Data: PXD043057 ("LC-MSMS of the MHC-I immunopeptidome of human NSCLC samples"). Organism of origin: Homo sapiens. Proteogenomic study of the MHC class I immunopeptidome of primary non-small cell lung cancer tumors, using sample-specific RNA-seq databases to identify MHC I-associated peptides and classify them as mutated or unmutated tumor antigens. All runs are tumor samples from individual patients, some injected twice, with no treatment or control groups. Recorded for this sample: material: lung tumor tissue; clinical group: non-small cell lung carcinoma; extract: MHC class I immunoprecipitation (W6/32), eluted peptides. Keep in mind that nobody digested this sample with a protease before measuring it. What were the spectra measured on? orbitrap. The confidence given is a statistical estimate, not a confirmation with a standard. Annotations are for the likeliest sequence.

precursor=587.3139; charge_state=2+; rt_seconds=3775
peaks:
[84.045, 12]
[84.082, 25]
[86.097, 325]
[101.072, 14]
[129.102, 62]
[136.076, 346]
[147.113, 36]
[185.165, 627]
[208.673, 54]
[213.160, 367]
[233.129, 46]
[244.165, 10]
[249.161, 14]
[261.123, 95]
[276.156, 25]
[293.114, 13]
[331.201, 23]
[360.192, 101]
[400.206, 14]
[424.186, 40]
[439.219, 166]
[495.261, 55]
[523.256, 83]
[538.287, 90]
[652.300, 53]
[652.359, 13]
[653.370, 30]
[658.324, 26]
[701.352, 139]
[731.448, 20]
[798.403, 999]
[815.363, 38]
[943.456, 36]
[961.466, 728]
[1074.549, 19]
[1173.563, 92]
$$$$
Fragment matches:
- 147.113: y1 +K
- 276.156: y2 +E
- 439.219: y3 +Y
- 538.287: y4 +V
- 701.352: y5 +Y
- 798.403: y6 +P
- 961.466: y7 +Y
- 1074.549: y8 +I
- 213.160: b2 +VI
- 129.102: y1-H2O
- 943.456: y7-H2O
- 185.165: a2
- 233.129: YP-CO internal
- 261.123: YP internal
- 293.114: YE internal
- 360.192: PYV internal
- 424.186: YPY internal
- 523.256: YPYV internal
- 652.300: PYVYE internal
- 84.045: imm(E-H2O)
- 84.082: imm(K-NH3)
- 86.097: imm(L/I)
- 136.076: imm(Y)
Best hit: VIYPYVYEK
Estimated confidence: confident, 99%
Close rivals: nothing close
Mods: none
Calculated mass: 1172.6118 Da
Precursor error: +1.3 ppm
Matched intensity: 92%
Bond coverage: 8 of 8
From protein: Metalloreductase STEAP4 (STEAP4, Q687X5)
Organism: Homo sapiens
Neutral mass: 1172.613 Da